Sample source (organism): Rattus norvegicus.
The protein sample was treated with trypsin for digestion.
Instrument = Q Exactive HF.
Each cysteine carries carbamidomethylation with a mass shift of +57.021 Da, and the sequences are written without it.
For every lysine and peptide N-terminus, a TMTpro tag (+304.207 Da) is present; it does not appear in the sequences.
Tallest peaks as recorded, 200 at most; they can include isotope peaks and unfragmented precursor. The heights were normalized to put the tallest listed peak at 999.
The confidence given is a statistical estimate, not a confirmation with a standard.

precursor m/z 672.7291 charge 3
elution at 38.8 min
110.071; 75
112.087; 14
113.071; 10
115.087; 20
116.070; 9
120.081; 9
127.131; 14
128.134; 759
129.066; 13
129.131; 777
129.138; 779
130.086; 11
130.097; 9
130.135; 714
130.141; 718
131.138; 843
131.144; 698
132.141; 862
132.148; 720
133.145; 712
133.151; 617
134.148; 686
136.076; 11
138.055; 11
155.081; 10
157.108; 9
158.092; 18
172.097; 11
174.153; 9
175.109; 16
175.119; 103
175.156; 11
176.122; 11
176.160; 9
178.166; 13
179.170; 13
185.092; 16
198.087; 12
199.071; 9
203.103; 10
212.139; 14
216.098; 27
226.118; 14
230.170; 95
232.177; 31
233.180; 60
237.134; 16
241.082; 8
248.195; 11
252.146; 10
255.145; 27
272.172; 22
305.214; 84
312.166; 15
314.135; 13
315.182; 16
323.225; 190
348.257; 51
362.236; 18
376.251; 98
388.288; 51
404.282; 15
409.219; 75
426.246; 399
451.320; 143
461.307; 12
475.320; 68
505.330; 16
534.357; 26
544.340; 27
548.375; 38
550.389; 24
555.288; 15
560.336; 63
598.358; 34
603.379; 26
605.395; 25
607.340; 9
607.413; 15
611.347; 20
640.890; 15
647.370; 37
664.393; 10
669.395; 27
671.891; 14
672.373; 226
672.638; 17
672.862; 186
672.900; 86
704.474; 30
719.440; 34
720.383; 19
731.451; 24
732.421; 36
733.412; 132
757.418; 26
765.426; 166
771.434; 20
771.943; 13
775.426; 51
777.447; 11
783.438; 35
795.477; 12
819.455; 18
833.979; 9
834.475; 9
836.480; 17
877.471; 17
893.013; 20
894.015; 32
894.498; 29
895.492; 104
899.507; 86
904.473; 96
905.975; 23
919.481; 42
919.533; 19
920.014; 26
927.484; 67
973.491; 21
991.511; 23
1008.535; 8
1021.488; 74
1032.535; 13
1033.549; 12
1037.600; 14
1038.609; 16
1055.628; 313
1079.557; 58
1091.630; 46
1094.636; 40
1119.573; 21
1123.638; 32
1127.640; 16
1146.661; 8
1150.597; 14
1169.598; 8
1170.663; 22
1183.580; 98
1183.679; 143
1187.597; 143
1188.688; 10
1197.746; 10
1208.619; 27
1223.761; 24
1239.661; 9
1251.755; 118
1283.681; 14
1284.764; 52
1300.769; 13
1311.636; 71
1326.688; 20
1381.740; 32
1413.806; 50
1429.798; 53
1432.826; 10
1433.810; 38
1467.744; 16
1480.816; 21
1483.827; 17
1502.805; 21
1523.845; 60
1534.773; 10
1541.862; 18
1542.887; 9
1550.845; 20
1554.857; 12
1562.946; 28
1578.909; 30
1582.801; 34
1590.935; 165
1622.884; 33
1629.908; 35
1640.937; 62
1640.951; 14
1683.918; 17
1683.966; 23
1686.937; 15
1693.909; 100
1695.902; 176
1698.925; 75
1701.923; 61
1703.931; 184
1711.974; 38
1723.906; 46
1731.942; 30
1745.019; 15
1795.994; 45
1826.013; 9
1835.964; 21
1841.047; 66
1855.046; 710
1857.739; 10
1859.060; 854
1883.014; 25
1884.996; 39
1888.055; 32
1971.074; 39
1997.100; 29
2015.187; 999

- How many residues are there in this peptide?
  13 residues in total.

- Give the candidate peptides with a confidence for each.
  AVQESKPLEPGPR
Reliability: 99%

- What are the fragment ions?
  132.14 -> reporter | 131.14 -> reporter | 129.14 -> reporter | 129.13 -> reporter | 128.13 -> reporter | 132.15 -> reporter | 130.14 -> reporter | 130.14 -> reporter | 133.15 -> reporter | 131.14 -> reporter | 134.15 -> reporter | 133.15 -> reporter | 426.25 -> y4 | 765.43 -> y7 | 1590.94 -> b9 | 1251.76 -> b6 | 175.12 -> y1 | 376.25 -> b1 | 305.21 -> whole tag | 409.22 -> y4-NH3 | 475.32 -> b2 | 1640.94 -> y12 | 1523.85 -> y11-H2O | 1284.76 -> y9 | 348.26 -> a1 | 1413.81 -> y10 | 732.42 -> b4 | 1562.95 -> a9 | 255.15 -> y2-NH3 | 603.38 -> b3 | 1223.76 -> a6 | 731.45 -> b8++ | 272.17 -> y2 | 771.43 -> y11++ | 158.09 -> y1-NH3 | 819.46 -> b5 | 1541.86 -> y11 | 555.29 -> y5 | 312.17 -> y3-NH3 | 1745.02 -> b11 | 127.13 -> reporter | 112.09 -> immonium R-NH3 | 771.94 -> y11++ M+1 | 176.12 -> y1 M+1 | 157.11 -> y1-H2O

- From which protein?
  Membrane protein FAM174A (Fam174a, Q5FVQ7), residues 39 to 51.

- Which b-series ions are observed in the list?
  b1, b2, b3, b4, b5, b6, b8, b9 and b11.